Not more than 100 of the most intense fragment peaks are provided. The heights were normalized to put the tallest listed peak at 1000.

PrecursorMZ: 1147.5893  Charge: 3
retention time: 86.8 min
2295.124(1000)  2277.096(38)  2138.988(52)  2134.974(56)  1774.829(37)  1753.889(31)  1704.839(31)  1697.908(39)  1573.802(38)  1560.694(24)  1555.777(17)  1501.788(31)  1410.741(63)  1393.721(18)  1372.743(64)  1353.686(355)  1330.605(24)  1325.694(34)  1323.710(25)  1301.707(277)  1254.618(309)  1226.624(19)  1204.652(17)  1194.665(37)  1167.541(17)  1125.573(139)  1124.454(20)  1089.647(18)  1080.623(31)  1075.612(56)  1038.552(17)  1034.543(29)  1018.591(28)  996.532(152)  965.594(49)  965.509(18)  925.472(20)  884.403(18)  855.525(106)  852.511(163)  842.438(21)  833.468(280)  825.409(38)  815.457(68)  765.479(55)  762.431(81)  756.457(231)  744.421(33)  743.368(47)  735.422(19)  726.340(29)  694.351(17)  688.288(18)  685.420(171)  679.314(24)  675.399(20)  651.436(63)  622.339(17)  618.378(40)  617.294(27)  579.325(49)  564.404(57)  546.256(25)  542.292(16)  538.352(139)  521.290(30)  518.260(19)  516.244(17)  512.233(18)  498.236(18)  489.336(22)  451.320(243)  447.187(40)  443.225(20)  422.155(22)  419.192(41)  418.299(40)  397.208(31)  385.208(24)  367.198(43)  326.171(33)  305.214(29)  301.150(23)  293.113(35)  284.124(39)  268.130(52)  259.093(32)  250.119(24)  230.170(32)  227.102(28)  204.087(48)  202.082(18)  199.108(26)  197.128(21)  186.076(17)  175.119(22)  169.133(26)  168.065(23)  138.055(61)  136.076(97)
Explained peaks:
* 451.320 = y1
* 538.352 = y2
* 685.420 = y3
* 756.457 = y4
* 855.525 = y5
* 1018.591 = y6
* 1075.612 = y7
* 1204.652 = y8
* 1301.707 = y9
* 1372.743 = y10
* 1501.788 = y11
* 1697.908 = y13
* 202.082 = b2
* 301.150 = b3
* 516.244 = b5
* 743.368 = b7
* 842.438 = b8
* 284.124 = b3-NH3
* 498.236 = b5-H2O
* 726.340 = b7-NH3
* 825.409 = b8-NH3
* 925.472 = b9-H2O
* 1038.552 = b10-H2O
* 326.171 = internal IDP
* 397.208 = internal PVEA
* 443.225 = internal SQNL
* 447.187 = internal PEGY
* 546.256 = internal PEGYV
* 617.294 = internal PEGYVA
* 136.076 = imm Y
* 305.214 = whole tag
Peptide matches:
- NSVSQNLVTINSGSNIDPVEAPEGYVAFSK(tmtpro) (prob. 99%)
Formula: C144[13C]7H239N37[15N]2O52
Precursor mass error: +0.8 ppm
Protein's organism: Rattus norvegicus
Observed mass: 3439.746 Da
Stretches of unproven order: N1-S2, S4-Q5, N6-L7, T9-D17, P18-V19

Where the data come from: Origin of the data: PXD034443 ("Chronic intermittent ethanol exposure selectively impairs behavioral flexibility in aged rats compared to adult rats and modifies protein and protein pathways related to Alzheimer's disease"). The sample material stems from Rattus norvegicus. The digest was prepared with trypsin. Which instrument? Q Exactive HF.